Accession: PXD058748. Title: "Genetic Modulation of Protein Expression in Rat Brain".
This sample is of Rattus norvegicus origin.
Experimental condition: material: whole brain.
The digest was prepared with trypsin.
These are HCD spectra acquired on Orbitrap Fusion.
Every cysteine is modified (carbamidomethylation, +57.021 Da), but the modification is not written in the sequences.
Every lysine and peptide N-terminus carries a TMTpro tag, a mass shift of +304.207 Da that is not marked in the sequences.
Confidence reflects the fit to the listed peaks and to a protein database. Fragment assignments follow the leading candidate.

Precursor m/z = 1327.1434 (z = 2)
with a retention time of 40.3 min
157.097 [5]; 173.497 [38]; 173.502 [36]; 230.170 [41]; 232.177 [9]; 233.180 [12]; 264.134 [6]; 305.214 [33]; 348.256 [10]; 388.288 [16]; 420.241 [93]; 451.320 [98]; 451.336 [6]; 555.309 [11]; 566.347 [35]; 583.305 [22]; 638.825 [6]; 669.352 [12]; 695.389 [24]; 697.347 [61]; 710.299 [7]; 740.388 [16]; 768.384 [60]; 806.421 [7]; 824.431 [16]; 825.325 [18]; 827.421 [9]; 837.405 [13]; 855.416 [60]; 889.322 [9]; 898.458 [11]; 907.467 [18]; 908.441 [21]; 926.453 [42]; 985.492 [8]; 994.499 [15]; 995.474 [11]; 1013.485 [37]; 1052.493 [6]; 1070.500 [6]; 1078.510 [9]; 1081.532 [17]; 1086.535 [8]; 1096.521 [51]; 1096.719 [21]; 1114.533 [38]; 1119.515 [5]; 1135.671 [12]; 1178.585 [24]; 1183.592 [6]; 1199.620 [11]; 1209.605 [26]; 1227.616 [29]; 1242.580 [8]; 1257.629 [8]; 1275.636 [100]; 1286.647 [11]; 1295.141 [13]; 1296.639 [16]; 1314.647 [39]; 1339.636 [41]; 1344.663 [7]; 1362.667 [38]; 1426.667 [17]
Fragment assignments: 305.21 whole tag, 420.24 b1+, 451.32 y1+, 555.31 a2+, 566.35 y2+, 583.31 b2+, 669.35 a3+, 695.39 y3+, 697.35 b3+, 740.39 a4+, 768.38 b4+, 806.42 y4-H2O+, 824.43 y4+, 827.42 a5+, 837.41 b5-H2O+, 855.42 b5+, 898.46 a6+, 907.47 y5-CH4SO+, 908.44 b6-H2O+, 926.45 b6+, 985.49 a7+, 994.50 y6-CH4SO+, 995.47 b7-H2O+, 1013.49 b7+, 1081.53 y7-CH4SO+, 1086.54 a8+, 1096.52 b8-H2O+, 1114.53 b8+, 1178.59 y8-CH4SO+, 1199.62 a9+, 1209.61 b9-H2O+, 1227.62 b9+, 1242.58 y8+, 1275.64 y9-CH4SO+, 1286.65 a10+, 1295.14 p-CH4SO++, 1296.64 b10-H2O+, 1314.65 b10+, 1339.64 y9+, 1362.67 y10-CH4SO+, 1426.67 y10+
Leading candidate: DYNASASTISPPSSM[+15.9949]EEDK
Conf.: 99%
Molecular formula: C99[13C]14H179N23[15N]4O43S; Theoretical neutral mass: 2652.2722 Da; Precursor mass error: +0.0 ppm; Bond coverage: 15 of 18; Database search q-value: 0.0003; Stretches of unproven order: P12-M15